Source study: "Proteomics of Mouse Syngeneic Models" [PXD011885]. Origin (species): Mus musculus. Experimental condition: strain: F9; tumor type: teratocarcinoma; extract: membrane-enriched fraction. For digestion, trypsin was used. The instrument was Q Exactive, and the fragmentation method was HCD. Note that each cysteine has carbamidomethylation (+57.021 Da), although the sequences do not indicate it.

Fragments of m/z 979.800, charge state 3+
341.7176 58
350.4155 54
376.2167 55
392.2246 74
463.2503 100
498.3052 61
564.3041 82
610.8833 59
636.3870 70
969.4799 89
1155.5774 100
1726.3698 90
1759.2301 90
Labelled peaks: {"y3": 376.2167, "y4": 463.2503, "y5": 564.3041, "y8": 969.4799, "y9": 1155.5774}
Ranking:
- TPVSYEDVAVSFTQEEWEYLTSTQK 0.60
Precursor neutral mass: 2936.378 Da